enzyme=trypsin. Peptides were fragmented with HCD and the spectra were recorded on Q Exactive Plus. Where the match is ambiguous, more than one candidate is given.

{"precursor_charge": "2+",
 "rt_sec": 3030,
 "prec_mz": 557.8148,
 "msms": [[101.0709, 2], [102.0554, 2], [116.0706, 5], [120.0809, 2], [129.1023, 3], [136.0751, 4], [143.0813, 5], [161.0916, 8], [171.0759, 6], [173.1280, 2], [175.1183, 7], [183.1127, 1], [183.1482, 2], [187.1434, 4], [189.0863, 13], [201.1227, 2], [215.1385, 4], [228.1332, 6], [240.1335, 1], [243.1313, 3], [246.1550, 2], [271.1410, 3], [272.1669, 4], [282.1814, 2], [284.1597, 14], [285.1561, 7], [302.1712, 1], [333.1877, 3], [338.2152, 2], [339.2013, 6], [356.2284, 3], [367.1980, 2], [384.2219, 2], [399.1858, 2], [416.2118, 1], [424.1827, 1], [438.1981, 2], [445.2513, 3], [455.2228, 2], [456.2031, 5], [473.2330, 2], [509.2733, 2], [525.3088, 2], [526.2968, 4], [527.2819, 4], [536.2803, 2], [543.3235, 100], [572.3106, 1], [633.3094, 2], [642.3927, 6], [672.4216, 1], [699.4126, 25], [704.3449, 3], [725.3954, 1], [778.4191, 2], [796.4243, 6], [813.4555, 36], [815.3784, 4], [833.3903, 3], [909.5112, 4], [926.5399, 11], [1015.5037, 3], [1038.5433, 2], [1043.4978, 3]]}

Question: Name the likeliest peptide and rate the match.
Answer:
1. STLNGVPIASR 99%

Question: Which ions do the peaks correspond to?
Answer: a2 (161.0916), b2-H2O (171.0759), y1 (175.1183), int TL-CO (187.1434), b2 (189.0863), int TL (215.1385), int LN (228.1332), int NGV (271.1410), y5²⁺ (272.1669), int PIA (282.1814), b3-H2O (284.1597), int LNG (285.1561), b3 (302.1712), y3 (333.1877), int LNGV (384.2219), b4-NH3 (399.1858), b4 (416.2118), b5-H2O (455.2228), b5-NH3 (456.2031), b5 (473.2330), y5-H2O (525.3088), y5-NH3 (526.2968), y5 (543.3235), y6 (642.3927), y7 (699.4126), y8-NH3 (796.4243), y8 (813.4555), y9-NH3 (909.5112), y9 (926.5399)

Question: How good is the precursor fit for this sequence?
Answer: The theoretical value, m/z 557.8144, yields a relative error of +0.7 ppm.

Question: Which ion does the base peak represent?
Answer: The ion y5 accounts for m/z 543.3235: the last 5 residues (PIASR), charge 1+.

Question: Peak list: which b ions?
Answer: b2, b3, b4 and b5.